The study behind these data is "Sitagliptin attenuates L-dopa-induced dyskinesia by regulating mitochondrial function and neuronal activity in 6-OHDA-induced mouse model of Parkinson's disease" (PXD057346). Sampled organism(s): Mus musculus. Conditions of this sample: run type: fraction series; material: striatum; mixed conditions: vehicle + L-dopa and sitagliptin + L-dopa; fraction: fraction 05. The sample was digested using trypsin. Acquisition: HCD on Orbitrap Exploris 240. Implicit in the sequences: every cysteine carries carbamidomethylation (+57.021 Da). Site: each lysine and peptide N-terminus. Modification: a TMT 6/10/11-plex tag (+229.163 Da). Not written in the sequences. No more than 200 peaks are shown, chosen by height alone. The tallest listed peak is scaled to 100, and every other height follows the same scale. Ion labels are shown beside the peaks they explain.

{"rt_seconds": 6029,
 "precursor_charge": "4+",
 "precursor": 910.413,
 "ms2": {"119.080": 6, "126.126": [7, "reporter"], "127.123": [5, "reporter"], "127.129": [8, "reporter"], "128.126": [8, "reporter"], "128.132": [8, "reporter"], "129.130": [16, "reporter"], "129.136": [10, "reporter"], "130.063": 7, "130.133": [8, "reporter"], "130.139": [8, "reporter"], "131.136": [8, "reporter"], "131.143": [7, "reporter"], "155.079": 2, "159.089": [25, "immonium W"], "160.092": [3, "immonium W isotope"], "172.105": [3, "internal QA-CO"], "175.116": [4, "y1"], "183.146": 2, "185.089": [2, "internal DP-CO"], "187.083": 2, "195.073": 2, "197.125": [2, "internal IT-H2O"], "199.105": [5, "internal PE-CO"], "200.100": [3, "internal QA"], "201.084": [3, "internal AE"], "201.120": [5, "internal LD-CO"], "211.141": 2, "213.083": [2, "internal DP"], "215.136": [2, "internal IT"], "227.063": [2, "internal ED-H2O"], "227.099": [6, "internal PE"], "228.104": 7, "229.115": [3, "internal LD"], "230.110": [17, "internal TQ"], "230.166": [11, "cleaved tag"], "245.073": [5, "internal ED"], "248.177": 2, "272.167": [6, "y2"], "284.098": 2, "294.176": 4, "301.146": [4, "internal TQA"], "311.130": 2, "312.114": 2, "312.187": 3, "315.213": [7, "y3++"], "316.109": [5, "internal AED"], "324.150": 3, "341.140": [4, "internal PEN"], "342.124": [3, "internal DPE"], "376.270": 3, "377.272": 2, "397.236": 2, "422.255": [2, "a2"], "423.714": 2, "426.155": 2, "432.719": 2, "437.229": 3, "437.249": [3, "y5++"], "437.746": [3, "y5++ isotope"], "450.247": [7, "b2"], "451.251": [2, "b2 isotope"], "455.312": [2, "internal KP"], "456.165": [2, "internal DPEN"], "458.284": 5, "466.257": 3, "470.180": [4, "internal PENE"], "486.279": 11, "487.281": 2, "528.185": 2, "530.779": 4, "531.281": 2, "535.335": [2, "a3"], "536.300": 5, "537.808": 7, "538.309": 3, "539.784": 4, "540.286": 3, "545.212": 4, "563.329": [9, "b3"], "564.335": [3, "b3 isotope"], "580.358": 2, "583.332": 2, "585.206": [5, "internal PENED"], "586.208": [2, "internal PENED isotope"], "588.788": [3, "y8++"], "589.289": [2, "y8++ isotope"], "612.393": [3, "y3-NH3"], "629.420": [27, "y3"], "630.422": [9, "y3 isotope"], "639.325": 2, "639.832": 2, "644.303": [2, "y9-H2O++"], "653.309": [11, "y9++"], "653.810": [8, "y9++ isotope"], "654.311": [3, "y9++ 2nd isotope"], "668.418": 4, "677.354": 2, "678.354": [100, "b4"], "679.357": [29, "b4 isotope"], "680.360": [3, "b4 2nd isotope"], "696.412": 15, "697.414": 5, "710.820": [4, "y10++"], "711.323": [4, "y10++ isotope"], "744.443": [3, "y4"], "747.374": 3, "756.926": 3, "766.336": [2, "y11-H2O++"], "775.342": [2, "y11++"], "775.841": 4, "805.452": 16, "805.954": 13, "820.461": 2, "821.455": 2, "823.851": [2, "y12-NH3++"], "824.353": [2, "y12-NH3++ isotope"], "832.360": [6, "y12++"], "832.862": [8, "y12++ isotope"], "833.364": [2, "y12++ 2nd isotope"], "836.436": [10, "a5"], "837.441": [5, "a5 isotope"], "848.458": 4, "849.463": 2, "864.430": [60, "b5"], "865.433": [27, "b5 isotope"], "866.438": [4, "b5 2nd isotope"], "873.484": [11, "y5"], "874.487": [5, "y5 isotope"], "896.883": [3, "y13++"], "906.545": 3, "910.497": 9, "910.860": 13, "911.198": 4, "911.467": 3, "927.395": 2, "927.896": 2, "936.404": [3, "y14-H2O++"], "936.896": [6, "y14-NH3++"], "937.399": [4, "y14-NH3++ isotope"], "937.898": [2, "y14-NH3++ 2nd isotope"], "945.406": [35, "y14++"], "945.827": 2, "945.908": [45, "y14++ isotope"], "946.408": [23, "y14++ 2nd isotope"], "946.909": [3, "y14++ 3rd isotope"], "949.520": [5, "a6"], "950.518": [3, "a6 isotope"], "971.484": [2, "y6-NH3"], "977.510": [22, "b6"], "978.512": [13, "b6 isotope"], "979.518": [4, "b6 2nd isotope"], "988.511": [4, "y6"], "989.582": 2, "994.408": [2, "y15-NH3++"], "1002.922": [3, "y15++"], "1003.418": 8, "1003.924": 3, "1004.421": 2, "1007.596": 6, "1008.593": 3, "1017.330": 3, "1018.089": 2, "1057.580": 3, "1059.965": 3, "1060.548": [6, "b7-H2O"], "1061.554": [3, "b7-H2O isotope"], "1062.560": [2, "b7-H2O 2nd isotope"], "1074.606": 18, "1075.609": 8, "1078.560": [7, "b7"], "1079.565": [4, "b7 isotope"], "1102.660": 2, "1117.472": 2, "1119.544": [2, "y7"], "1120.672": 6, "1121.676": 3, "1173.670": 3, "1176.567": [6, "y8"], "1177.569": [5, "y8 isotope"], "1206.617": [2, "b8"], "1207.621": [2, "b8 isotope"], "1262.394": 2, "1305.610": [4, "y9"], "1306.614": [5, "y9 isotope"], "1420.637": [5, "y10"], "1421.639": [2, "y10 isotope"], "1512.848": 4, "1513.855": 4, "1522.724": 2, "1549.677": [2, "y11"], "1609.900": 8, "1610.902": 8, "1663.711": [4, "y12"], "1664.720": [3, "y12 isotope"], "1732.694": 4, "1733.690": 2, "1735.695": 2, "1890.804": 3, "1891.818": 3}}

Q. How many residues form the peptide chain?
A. Residues: 27.

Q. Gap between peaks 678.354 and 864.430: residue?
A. Peak-to-peak difference 186.076; matches tryptophan (W), residue mass 186.079.

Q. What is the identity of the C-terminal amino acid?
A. Arginine [R].

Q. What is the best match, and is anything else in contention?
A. GYLDWITQAEDIDPENEDEGMDEDKPR [secure]